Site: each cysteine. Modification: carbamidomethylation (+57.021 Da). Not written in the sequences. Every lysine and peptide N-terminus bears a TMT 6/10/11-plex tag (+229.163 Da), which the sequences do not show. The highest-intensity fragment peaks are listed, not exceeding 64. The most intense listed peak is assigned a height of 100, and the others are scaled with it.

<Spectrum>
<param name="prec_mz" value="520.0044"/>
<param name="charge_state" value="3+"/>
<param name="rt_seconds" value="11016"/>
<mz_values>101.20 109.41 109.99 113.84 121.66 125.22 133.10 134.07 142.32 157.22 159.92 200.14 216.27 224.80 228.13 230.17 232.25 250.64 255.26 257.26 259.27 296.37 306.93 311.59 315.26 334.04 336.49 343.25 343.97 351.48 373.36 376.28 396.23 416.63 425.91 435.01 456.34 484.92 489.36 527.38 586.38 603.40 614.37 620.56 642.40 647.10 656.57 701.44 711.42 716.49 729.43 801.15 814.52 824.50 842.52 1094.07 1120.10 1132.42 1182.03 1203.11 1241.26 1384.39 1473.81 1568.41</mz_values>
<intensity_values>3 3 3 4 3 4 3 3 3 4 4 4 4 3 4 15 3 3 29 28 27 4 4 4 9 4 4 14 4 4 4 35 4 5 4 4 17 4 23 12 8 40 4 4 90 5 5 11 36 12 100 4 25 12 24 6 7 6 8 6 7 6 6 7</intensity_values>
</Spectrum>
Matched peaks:
| m/z | ion |
|---|---|
| 376.28 | y1 +K |
| 489.36 | y2 +L |
| 603.40 | y3 +N |
| 716.49 | y4 +L |
| 343.25 | b1 +I |
| 456.34 | b2 +I |
| 527.38 | b3 +A |
| 642.40 | b4 +D |
| 729.43 | b5 +S |
| 842.52 | b6 +I |
| 586.38 | y3-NH3 |
| 711.42 | b5-H2O |
| 824.50 | b6-H2O |
| 315.26 | a1 |
| 701.44 | a5 |
| 814.52 | a6 |
| 200.14 | LN-CO internal |
| 228.13 | LN internal |
| 230.17 | tag ion |
Candidate: IIADSILNLK [99%]
Molecular formula: C66[13C]8H130N14[15N]2O19 | Calculated mass: 1556.9907 Da | Matched intensity: 65% | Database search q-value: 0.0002 | Source protein: Histone deacetylase 11 (MGAL_10B059954, A0A8B6DMI9) | Protein's organism: Mytilus galloprovincialis

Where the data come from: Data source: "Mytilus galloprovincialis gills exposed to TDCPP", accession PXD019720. Sample source (organism): Mytilus galloprovincialis. Conditions of this sample: run type: fraction series; material: gills; mixed conditions: control, solvent control (acetone) and TDCPP 10 µg/L at 7 and 28 days; extract: high pH reversed-phase peptide fraction; fraction: fraction 7. Cleavage enzyme: trypsin. Instrument for these spectra: LTQ Orbitrap Elite.